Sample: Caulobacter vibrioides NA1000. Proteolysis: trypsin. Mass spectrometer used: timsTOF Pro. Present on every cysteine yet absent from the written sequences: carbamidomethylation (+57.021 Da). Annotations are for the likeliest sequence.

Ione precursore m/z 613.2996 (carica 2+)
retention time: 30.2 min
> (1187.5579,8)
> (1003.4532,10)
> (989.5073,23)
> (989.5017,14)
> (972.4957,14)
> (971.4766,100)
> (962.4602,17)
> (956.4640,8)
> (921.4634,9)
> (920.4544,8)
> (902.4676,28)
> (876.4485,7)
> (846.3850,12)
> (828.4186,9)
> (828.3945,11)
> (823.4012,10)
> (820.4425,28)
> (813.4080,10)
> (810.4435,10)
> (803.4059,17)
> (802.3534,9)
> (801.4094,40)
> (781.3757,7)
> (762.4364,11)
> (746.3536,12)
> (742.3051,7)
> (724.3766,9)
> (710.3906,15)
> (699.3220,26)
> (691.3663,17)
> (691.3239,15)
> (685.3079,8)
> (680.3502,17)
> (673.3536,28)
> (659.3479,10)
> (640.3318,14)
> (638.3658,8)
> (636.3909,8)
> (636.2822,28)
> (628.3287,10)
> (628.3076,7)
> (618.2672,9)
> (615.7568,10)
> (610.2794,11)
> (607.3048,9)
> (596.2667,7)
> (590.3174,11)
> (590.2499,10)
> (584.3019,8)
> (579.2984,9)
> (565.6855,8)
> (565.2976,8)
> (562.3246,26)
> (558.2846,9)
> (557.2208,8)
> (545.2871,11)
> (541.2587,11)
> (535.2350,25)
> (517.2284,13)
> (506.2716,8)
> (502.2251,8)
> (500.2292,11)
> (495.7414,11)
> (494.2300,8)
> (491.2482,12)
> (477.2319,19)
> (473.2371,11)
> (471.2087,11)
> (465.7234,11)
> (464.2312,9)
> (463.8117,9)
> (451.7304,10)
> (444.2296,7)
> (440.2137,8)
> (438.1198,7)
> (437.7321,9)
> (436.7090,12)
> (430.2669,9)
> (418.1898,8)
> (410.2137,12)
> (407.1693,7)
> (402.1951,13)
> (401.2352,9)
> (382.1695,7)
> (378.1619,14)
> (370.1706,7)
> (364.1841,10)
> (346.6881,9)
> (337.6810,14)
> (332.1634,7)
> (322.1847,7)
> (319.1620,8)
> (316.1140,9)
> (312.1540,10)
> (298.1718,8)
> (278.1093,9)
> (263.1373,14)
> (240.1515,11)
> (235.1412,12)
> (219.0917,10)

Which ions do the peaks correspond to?
mz,ion
407.1693,y4
535.2350,y5
636.2822,y6
263.1373,b2
477.2319,b4
590.3174,b5
691.3663,b6
920.4544,b8
517.2284,y5-H2O
618.2672,y6-H2O
846.3850,y8-H2O
673.3536,b6-H2O
801.4094,b7-H2O
902.4676,b8-H2O
989.5017,b9-H2O
235.1412,a2
562.3246,a5
378.1619,internal YVD
418.1898,internal TQTS
491.2482,internal YVDL
921.4634,b8 M+1

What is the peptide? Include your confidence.
VYVDLTQTSAE, very high

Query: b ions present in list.
b2, b4, b5, b6 and b8.

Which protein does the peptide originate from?
Periplasmic multidrug efflux lipoprotein (CCNA_00851, A0A0H3C5Q7), residues 214 to 224.

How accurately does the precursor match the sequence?
Error -2.2 ppm vs. calculated m/z 613.3010.